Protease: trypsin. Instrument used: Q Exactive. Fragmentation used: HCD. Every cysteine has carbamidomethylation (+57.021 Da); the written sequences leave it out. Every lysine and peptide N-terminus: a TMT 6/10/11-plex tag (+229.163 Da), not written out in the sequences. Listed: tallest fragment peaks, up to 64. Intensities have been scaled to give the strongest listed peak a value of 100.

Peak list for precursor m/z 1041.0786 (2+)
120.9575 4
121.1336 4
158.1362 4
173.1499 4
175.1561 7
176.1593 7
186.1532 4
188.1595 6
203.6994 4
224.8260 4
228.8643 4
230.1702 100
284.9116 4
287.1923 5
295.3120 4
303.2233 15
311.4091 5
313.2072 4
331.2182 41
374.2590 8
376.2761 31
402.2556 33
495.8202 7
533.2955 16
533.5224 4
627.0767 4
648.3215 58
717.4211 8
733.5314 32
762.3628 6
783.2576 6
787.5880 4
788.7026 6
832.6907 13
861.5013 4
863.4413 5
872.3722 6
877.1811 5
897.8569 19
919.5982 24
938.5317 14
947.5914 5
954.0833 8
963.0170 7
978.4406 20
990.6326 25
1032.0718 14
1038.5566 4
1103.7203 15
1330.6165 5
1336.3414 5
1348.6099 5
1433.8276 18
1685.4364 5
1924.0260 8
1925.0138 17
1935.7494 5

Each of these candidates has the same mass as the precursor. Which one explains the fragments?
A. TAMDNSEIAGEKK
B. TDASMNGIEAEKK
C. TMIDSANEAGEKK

Candidate A. Match counts for b and y ions: 14 for A, 4 for B and 6 for C.

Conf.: firm, 99%
What each peak is:
| m/z | ion |
|---|---|
| 230.1702 | whole tag |
| 303.2233 | a1 |
| 331.2182 | b1 |
| 374.2590 | a2 |
| 376.2761 | y1 |
| 402.2556 | b2 |
| 533.2955 | b3 |
| 648.3215 | b4 |
| 717.4211 | y9^2 |
| 733.5314 | y2 |
| 762.3628 | b5 |
| 919.5982 | y4 |
| 978.4406 | b7 |
| 990.6326 | y5 |
| 1032.0718 | precursor-18^2 |
| 1103.7203 | y6 |
| 1330.6165 | b11-18 |
| 1348.6099 | b11 |
| 1433.8276 | y9 |